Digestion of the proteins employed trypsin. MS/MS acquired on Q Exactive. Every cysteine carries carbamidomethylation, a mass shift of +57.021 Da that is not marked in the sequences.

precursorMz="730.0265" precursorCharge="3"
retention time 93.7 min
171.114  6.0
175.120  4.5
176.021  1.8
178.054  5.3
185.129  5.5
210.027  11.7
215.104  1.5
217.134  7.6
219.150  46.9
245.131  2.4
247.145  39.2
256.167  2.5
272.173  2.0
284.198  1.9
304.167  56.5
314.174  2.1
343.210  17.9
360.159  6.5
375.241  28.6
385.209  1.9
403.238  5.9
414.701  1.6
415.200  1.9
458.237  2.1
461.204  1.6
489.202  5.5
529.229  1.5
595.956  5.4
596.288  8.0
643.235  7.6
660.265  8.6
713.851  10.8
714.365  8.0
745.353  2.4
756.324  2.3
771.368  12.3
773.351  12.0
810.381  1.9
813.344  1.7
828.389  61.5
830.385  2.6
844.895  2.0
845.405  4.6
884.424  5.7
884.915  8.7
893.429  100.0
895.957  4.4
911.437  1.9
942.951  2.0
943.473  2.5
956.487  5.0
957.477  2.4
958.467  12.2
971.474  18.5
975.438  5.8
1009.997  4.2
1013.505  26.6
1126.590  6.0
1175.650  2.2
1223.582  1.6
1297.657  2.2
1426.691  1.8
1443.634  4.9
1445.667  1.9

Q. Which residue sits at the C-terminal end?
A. Arginine [R].

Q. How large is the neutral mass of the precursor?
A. Taking the proton mass 1.00728 off the m/z and then multiplying by 3 gives 2187.058 Da.

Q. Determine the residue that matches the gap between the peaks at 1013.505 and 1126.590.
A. The residue matching the gap of 113.085 is leucine or isoleucine (L/I), residue mass 113.084.

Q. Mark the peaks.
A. 175.120 y1, 272.173 y2, 343.210 y3, 458.237 y4, 828.389 y8, 414.701 y8^2+, 956.487 y9, 1013.505 y10, 1126.590 y11, 1297.657 y13, 1426.691 y14, 713.851 y14^2+, 771.368 y15^2+, 844.895 y16^2+, 893.429 y17^2+, 971.474 y19^2+, 247.145 b2, 304.167 b3, 403.238 b4, 810.381 y8-18, 884.424 y17-18^2+, 884.915 y17-17^2+, 219.150 a2, 375.241 a4, 171.114 internal IG, 217.134 internal PF-28, 245.131 internal PF, 256.167 internal VGV, 360.159 internal PFD, 489.202 internal PFDE, 660.265 internal PFDEGN

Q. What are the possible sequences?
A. FVGVPFDEGNIGKPGSEDAPR, 99%